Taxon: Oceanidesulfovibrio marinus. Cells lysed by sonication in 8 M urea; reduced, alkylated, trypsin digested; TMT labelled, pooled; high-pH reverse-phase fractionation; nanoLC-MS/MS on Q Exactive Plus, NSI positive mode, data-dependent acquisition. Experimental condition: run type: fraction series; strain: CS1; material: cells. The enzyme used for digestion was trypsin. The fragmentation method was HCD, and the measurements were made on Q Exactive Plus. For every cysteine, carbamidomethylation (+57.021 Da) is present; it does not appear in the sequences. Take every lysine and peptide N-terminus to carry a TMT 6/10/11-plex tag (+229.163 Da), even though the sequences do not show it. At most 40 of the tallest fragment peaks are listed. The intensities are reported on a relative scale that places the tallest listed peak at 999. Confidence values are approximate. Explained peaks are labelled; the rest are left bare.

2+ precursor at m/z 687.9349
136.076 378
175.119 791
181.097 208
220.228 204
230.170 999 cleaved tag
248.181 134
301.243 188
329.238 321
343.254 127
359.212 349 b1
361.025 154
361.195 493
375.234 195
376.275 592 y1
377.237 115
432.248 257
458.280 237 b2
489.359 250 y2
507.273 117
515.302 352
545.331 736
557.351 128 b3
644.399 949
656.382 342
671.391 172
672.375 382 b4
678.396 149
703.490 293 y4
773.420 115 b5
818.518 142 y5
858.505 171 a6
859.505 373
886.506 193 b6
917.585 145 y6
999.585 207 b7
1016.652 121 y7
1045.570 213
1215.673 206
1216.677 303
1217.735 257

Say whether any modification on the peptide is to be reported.
No, nothing to report.

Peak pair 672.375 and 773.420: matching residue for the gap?
It works out to 101.045, which fits threonine (T) (residue mass 101.048).

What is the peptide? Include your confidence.
EVVDTLIK
Confidence in the match: 0.99

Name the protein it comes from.
Peptidase M48 Ste24p (E8L03_19925, A0ABX6NK60), residues 524 to 531; it is shared, with other genes numbering 1.

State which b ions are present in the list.
b1, b2, b3, b4, b5, b6 and b7.

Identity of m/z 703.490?
Peak at m/z 703.490, assigned y4: the last 4 residues (TLIK), charge 1+.